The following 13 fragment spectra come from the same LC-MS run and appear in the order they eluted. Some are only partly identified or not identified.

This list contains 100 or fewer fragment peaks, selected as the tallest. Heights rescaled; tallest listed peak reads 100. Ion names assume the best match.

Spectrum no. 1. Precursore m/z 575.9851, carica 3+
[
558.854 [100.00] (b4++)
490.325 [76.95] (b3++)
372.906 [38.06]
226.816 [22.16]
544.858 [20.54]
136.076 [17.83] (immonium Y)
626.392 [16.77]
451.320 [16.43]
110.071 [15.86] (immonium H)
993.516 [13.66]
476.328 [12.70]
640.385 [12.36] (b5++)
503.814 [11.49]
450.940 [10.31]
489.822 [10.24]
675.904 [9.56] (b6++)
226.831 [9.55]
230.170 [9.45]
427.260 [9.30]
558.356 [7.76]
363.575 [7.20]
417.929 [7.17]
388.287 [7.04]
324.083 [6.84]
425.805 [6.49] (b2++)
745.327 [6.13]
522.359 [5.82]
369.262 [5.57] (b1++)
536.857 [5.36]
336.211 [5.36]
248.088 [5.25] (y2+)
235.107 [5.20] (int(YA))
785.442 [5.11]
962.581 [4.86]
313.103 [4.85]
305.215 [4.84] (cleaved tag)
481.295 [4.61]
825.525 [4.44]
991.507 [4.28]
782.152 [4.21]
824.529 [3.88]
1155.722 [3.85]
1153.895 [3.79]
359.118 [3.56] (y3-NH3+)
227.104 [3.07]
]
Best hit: [+304.2071]-K[+304.2071]LEHYAQND
How sure: 0.99
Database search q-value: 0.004
Order not shown by the fragments: N8-D9

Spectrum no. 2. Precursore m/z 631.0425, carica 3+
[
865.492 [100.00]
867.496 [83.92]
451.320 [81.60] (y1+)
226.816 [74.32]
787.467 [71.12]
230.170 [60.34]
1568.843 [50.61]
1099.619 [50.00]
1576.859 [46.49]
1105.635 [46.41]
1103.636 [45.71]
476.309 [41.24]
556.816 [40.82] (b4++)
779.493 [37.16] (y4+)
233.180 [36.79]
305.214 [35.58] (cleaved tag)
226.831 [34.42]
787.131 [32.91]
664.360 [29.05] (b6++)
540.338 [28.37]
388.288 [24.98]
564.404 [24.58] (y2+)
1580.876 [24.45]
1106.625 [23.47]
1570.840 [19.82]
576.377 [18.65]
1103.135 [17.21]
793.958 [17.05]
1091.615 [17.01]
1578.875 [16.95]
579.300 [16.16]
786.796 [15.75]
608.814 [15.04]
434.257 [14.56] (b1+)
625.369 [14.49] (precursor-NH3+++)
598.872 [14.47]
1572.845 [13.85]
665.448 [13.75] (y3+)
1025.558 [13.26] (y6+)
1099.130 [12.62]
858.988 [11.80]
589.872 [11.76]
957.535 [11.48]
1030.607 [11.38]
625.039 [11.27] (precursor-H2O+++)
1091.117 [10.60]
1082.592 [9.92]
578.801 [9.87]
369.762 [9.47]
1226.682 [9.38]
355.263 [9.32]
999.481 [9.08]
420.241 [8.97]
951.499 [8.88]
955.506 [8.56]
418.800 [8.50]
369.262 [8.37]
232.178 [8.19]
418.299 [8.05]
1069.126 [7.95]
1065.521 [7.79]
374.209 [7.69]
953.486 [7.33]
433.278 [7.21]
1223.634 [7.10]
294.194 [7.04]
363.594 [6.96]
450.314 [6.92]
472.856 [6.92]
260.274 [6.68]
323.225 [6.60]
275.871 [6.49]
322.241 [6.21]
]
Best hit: [+304.2071]-EK[+304.2071]MN[+0.9840]NTLK[+304.2071]
How sure: 0.98
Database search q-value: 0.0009
Order not shown by the fragments: M3-N4

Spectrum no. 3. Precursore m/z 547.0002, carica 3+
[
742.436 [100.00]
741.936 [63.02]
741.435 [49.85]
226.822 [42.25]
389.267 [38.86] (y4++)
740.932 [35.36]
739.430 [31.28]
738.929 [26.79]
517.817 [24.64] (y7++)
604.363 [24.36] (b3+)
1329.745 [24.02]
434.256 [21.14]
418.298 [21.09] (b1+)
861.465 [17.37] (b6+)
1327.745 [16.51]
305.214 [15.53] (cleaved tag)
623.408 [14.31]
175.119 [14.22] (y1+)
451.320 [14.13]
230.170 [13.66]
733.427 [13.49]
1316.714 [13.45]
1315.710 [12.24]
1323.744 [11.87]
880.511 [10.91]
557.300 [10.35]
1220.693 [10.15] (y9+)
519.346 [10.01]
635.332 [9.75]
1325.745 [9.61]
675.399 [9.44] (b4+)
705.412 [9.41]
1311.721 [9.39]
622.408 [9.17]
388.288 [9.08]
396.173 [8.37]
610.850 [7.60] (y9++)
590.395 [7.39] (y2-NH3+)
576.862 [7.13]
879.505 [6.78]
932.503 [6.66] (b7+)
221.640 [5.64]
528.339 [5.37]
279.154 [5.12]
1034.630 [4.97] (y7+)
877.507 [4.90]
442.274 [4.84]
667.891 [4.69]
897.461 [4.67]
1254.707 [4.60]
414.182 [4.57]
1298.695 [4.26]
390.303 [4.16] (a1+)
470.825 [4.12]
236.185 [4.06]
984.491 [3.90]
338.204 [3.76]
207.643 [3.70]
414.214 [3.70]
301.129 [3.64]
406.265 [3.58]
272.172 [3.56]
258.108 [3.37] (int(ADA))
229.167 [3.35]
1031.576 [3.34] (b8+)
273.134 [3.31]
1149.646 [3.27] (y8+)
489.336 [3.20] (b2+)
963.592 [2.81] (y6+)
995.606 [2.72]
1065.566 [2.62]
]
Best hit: [+304.2071]-LADAADAVK[+304.2071]R via the M+1 peak
How sure: 0.99
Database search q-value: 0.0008
Order not shown by the fragments: A5-D6

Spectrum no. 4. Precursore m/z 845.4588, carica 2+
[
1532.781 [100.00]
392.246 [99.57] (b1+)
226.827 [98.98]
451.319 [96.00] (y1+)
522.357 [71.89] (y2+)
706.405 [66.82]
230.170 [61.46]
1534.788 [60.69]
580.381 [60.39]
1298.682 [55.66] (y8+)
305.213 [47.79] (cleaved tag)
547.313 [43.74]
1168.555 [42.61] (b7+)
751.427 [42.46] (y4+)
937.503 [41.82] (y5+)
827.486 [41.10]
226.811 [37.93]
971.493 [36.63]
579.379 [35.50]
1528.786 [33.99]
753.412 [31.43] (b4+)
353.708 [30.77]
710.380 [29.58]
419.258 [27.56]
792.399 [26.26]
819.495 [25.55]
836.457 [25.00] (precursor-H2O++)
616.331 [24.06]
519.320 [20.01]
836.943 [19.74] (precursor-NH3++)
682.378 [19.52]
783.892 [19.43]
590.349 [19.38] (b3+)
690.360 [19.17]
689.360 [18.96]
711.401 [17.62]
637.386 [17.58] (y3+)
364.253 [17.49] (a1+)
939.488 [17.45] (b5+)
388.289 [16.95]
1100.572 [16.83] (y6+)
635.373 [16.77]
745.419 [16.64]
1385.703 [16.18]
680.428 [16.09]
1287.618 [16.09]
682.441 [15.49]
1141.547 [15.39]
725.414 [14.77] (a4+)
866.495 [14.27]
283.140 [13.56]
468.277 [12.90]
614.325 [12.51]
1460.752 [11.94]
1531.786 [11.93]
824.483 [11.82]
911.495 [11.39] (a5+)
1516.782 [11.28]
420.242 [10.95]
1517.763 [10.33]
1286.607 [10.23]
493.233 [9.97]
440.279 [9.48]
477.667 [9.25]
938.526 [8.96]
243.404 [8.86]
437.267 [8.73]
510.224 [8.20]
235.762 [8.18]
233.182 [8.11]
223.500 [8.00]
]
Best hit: [+304.2071]-SPTYWNN[+0.9840]AK[+304.2071]
How sure: 0.99
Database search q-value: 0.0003
Order not shown by the fragments: P2-T3

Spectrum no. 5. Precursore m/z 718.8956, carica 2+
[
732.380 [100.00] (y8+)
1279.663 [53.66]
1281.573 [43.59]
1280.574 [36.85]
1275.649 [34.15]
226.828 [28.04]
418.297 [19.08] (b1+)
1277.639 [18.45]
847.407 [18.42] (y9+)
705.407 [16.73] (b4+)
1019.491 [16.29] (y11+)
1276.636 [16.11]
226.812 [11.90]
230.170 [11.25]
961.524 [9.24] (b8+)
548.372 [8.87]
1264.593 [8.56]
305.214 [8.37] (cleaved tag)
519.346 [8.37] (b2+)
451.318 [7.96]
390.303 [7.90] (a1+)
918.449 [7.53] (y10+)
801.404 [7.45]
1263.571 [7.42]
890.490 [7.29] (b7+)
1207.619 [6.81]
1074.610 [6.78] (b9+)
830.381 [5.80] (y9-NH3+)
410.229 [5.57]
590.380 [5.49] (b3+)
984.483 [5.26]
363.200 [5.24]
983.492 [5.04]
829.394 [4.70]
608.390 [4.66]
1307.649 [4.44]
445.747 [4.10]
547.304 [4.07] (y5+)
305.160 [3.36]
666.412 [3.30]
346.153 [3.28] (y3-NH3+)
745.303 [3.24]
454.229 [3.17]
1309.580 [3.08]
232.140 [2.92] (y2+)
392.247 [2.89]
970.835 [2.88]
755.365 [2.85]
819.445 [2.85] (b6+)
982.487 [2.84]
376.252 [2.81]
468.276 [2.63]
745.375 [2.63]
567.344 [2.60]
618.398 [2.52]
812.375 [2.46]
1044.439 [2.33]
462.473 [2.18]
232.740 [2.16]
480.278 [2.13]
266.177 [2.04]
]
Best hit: [+304.2071]-LTAN[+0.9840]GGAALMGR
How sure: 0.99
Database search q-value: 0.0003
Order not shown by the fragments: G11-R12

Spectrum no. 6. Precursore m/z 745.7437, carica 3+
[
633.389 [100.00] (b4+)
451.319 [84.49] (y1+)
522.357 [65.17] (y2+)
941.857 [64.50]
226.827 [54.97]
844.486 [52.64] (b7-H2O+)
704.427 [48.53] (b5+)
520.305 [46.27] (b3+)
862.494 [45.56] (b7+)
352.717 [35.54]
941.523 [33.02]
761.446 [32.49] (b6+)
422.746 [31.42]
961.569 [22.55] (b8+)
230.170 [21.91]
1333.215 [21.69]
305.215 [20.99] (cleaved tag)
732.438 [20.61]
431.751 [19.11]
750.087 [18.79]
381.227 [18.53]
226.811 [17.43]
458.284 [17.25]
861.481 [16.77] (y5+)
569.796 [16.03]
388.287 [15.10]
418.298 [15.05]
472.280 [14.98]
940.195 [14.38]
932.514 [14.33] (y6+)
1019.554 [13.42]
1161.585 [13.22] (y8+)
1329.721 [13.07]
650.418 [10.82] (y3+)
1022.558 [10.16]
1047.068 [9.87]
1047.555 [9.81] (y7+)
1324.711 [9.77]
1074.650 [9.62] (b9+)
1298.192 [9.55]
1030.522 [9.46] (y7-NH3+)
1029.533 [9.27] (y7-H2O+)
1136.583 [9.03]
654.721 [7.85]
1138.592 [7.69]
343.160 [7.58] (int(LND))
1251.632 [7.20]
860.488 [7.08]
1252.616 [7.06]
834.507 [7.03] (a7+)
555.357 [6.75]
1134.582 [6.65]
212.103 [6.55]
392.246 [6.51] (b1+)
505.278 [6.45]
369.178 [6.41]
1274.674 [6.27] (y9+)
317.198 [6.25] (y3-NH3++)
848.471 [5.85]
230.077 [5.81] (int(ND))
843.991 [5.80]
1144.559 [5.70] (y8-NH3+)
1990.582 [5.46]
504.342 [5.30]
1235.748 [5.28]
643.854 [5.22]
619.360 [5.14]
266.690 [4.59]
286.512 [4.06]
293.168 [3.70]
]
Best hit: [+304.2071]-SGALAGTVLNDAN[-17.0265]NQAK[+304.2071]
How sure: 0.35
Could also be: [+304.2071]-SGALAGTVLNDANN[-17.0265]QAK[+304.2071] (0.35)
The site of the modification is ambiguous.

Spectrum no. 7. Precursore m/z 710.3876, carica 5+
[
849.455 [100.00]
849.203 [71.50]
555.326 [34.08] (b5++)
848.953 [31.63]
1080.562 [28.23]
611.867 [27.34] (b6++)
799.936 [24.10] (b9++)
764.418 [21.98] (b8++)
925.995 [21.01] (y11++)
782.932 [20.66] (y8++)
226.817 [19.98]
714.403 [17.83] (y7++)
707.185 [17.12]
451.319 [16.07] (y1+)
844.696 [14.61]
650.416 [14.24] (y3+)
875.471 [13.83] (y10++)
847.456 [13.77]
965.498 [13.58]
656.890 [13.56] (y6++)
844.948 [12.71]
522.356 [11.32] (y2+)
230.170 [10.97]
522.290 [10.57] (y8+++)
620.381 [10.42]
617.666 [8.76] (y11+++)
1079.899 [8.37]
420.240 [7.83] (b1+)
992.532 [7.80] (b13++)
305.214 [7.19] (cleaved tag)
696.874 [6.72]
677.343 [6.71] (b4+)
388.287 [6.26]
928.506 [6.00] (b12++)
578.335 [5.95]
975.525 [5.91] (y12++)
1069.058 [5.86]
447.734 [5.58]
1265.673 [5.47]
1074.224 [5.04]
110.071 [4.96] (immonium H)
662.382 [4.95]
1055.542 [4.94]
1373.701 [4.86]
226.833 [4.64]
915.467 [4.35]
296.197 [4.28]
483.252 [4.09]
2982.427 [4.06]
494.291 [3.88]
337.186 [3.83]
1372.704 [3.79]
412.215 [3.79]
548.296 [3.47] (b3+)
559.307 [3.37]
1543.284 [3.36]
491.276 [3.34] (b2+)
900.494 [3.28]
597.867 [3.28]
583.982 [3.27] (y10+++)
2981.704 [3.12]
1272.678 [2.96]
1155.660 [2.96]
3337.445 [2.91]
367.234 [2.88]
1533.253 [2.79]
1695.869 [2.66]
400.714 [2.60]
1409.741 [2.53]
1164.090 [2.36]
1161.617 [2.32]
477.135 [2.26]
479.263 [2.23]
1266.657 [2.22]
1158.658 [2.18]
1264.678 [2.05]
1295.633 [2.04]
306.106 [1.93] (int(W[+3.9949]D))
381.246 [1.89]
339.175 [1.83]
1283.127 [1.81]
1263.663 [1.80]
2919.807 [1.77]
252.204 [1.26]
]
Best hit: [+304.2071]-DAGEK[+304.2071]LW[+3.9949]DAVTGQHDK[+304.2071]DDQAK[+304.2071]
How sure: 0.85
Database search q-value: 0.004
Order not shown by the fragments: W7-D8, K16-D18

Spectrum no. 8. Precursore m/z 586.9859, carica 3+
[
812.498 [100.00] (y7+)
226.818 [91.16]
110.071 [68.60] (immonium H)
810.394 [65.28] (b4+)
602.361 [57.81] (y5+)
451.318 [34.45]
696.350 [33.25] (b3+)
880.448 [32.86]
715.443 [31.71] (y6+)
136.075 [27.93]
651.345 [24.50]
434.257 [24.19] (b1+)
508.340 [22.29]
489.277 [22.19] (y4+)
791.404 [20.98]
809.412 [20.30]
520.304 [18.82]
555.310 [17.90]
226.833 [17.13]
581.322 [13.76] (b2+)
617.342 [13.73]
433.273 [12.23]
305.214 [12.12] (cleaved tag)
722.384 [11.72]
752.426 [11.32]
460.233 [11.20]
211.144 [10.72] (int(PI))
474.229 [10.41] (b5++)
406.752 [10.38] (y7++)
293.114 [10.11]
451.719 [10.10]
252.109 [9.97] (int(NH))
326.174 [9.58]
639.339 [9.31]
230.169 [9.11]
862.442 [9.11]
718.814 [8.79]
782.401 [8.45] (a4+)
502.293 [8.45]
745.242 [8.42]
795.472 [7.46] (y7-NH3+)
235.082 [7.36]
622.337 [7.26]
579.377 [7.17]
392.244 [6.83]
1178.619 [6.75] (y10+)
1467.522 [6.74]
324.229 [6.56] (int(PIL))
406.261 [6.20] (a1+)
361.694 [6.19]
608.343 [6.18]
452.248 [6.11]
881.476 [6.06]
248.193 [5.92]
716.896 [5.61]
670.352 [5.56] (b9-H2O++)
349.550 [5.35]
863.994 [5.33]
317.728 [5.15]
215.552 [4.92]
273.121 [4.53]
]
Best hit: [+304.2071]-EFN[+0.9840]NHPILSLNR
How sure: 0.95
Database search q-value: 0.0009
Order not shown by the fragments: S9-R12

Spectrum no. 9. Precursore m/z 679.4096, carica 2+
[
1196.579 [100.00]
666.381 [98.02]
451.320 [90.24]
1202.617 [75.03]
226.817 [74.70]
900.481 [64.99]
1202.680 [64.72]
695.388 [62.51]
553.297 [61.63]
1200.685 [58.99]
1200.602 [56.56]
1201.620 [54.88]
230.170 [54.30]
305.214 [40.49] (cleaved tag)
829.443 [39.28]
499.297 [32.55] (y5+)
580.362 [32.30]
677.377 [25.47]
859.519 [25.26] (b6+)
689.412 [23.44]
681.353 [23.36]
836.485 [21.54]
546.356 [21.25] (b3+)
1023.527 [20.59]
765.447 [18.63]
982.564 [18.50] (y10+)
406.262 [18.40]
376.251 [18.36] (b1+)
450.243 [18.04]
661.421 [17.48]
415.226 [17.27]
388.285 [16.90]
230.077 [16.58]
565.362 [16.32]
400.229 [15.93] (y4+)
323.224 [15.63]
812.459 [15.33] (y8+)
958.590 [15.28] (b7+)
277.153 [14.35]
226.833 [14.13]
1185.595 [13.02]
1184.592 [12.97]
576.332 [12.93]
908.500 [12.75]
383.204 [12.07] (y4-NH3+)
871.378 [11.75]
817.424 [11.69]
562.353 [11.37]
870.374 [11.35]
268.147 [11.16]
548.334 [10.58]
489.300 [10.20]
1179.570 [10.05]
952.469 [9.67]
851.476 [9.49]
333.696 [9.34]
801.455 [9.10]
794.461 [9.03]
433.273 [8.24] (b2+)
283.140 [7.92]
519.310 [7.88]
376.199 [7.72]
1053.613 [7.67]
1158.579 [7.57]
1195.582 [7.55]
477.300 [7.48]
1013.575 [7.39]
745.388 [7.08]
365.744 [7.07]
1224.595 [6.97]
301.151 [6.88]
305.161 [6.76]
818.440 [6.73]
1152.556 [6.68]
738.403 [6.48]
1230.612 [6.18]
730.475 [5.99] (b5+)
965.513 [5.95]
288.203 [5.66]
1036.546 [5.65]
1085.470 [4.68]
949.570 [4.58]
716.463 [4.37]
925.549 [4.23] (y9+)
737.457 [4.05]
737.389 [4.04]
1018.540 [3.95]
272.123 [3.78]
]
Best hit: [+304.2071]-AGILAQ[+0.9840]VPAGR
How sure: 0.75

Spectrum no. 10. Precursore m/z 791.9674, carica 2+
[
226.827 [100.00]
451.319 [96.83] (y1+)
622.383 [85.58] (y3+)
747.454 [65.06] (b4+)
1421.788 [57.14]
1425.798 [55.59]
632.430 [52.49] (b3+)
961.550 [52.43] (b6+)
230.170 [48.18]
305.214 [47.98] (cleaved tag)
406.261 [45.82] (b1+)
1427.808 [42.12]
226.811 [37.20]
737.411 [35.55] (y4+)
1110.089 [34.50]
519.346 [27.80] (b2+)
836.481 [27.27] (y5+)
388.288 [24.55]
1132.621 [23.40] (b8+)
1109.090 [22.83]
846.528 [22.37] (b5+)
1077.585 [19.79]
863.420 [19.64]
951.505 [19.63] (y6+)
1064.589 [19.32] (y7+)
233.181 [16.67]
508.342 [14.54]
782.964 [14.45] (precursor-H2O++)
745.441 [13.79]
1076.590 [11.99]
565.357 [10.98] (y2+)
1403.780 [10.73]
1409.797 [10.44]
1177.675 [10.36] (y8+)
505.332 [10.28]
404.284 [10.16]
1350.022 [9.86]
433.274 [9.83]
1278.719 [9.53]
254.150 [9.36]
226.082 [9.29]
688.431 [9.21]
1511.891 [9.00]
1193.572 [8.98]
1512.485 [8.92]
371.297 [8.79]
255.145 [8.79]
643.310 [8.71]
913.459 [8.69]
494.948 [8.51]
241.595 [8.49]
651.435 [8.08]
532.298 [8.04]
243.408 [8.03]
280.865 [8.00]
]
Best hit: [+304.2071]-TLLDVN[+0.9840]GNK[+304.2071]
How sure: 0.99
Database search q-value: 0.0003
Order not shown by the fragments: none

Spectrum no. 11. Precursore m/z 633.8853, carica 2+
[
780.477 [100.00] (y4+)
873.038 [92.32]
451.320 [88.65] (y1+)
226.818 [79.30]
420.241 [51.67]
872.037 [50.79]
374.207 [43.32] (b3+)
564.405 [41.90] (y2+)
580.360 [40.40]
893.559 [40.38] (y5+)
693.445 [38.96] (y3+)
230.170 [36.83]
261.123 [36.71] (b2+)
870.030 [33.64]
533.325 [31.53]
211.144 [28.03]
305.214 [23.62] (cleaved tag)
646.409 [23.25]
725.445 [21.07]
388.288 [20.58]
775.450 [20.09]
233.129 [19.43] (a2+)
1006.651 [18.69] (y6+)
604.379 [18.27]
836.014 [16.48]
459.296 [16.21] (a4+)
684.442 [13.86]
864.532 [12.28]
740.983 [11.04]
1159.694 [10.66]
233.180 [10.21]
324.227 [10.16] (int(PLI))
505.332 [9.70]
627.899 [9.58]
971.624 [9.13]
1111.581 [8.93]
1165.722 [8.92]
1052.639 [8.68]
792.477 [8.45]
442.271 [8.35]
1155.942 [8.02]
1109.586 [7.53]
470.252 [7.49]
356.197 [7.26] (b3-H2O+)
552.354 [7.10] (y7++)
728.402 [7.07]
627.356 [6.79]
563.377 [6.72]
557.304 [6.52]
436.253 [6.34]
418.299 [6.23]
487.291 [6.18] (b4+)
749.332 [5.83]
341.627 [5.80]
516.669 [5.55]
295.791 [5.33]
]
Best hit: YPLISELK[+304.2071]
How sure: 0.99
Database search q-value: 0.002
Order not shown by the fragments: none

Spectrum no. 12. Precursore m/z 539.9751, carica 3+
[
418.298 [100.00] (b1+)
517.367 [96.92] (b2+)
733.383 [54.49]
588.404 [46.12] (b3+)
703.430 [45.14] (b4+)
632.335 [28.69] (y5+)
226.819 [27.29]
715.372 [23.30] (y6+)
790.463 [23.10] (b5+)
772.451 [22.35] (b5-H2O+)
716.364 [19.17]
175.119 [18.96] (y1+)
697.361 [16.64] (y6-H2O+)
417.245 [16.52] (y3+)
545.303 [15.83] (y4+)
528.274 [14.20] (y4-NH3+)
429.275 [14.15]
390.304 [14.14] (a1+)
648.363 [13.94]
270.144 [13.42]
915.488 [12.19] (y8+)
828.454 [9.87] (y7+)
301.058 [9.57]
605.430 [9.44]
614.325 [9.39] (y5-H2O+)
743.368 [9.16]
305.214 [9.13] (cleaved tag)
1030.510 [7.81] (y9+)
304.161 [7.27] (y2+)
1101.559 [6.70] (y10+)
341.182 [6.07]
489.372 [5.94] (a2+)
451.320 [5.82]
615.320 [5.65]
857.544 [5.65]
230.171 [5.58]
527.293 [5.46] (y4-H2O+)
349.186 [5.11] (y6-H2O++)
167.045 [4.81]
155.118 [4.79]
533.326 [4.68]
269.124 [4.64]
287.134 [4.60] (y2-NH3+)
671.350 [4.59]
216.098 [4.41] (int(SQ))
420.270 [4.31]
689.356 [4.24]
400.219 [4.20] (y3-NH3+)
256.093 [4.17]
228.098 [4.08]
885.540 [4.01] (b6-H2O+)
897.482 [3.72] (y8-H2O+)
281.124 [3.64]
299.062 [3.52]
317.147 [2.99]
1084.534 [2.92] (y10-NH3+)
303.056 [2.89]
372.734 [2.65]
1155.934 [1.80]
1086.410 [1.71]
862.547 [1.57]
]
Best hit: [+304.2071]-LVADSIT[-18.0106]SQLER
How sure: 0.65
Could also be: [+304.2071]-LVADS[-18.0106]ITSQLER (0.05)
The site of the modification is ambiguous.

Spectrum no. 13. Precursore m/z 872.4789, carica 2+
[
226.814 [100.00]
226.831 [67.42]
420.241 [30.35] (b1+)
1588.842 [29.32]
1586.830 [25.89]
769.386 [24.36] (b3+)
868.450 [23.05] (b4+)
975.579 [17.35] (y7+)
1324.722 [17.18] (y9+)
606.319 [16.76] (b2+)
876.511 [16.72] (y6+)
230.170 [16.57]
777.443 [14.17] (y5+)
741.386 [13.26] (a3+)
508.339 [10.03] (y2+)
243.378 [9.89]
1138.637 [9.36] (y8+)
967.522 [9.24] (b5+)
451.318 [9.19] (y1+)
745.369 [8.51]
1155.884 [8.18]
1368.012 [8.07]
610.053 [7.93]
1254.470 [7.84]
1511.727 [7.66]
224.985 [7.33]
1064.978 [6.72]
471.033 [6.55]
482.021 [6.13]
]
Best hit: [+304.2071]-DWYVVD[-18.0106]ATGK[+304.2071]
How sure: 0.50
Could also be: [+304.2071]-DWYVVDAT[-18.0106]GK[+304.2071] (0.35)
The site of the modification is ambiguous.

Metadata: The protease used was trypsin. The instrument in this experiment was Orbitrap Fusion Lumos.